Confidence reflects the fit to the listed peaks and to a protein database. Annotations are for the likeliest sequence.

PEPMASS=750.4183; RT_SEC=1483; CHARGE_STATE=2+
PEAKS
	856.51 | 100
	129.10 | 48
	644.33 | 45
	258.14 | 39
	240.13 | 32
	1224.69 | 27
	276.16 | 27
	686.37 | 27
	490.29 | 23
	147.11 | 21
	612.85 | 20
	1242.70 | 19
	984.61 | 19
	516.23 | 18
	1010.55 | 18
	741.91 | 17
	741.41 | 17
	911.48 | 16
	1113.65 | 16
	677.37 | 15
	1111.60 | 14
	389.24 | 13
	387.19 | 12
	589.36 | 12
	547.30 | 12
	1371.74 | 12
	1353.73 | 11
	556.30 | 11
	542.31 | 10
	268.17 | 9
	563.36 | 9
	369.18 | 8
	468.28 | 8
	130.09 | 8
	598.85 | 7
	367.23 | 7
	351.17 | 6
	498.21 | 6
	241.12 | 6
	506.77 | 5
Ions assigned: 147.11 = y1, 276.16 = y2, 389.24 = y3, 490.29 = y4, 589.36 = y5, 856.51 = y8, 984.61 = y9, 1113.65 = y10, 1242.70 = y11, 1371.74 = y12, 686.37 = y12²⁺, 258.14 = b2, 387.19 = b3, 516.23 = b4, 644.33 = b5, 911.48 = b8, 1010.55 = b9, 1111.60 = b10, 556.30 = b10²⁺, 1224.69 = b11, 612.85 = b11²⁺, 1353.73 = b12, 677.37 = b12²⁺, 129.10 = y1-H2O, 130.09 = y1-NH3, 240.13 = b2-H2O, 241.12 = b2-NH3, 369.18 = b3-H2O, 498.21 = b4-H2O, 547.30 = b10-H2O²⁺, 741.41 = prec-H2O²⁺, 741.91 = prec-NH3²⁺, 268.17 = PAV internal, 367.23 = PAVV internal, 468.28 = PAVVT internal
Proposed sequence: KEEEKPAVVTIEK
Posterior probability: 99%
Mods: none; Formula: C66H114N16O23; Calculated mass: 1498.8243 Da; Mass error: -1.5 ppm; Explained intensity: 95%; Cleavages seen: 10 of 12; Neutral mass: 1498.822 Da; Order not fixed by the main ion series: P6-V8

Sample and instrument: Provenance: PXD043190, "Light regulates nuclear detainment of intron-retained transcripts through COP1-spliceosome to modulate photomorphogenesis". The sample is from Arabidopsis thaliana. The sample: genotype: DCS2 overexpression (YFP tag); treatment: immunoprecipitation bait DCS2 (YFP tag). Proteins were digested with trypsin. Acquisition details: instrument Orbitrap Fusion, fragmentation HCD.